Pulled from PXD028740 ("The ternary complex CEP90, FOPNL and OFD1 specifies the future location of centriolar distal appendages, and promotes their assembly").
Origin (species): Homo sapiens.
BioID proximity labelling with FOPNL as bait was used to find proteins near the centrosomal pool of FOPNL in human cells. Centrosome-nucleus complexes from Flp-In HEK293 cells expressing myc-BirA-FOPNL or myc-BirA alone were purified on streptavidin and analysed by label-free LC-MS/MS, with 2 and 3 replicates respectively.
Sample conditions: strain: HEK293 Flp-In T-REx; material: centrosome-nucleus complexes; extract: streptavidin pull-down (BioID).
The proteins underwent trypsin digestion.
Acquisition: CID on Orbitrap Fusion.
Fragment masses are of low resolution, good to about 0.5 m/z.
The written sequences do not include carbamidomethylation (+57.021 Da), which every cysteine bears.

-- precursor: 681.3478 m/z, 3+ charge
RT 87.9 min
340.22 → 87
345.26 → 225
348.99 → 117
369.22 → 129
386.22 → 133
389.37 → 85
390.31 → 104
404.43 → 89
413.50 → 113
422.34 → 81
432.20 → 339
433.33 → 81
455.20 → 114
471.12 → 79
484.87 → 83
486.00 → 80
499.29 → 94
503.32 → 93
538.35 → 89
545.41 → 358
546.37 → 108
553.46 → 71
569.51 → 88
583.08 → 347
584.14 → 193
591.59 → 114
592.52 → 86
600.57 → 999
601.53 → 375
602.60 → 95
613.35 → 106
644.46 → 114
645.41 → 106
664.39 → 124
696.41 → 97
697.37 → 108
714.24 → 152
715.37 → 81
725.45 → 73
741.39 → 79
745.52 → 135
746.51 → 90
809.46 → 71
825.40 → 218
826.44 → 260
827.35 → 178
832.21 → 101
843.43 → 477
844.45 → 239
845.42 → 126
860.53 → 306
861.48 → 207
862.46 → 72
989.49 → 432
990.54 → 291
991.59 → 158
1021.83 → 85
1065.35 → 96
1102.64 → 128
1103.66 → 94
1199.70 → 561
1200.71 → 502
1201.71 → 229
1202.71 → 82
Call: QEQINTEPLEDTVLSPTK
Assignment confidence: 0.99
PTMs: none | Formula: C87H144N22O34 | Calculated mass: 2041.0215 Da | Precursor mass error: +0.0 ppm | Backbone bonds with an ion: 12 of 17 | Organism: Homo sapiens | Precursor neutral mass: 2041.022 Da
Fragment assignments:
m/z 345.26: y3 +PTK
m/z 432.20: y4 +S
m/z 545.41: y5 +L
m/z 644.46: y6 +V
m/z 745.52: y7 +T
m/z 860.53: y8 +D
m/z 989.49: y9 +E
m/z 1102.64: y10 +L
m/z 1199.70: y11 +P
m/z 600.57: y11^2
m/z 386.22: b3 +QEQ
m/z 499.29: b4 +I
m/z 613.35: b5 +N
m/z 843.43: b7 +TE
m/z 369.22: b3-NH3
m/z 696.41: b6-H2O
m/z 697.37: b6-NH3
m/z 825.40: b7-H2O
m/z 826.44: b7-NH3
m/z 583.08: b10-H2O^2
m/z 433.33: y4+i
m/z 546.37: y5+i
m/z 827.35: b7-NH3+i
m/z 844.45: b7+i
m/z 861.48: y8+i
m/z 990.54: y9+i
m/z 1103.66: y10+i
m/z 1200.71: y11+i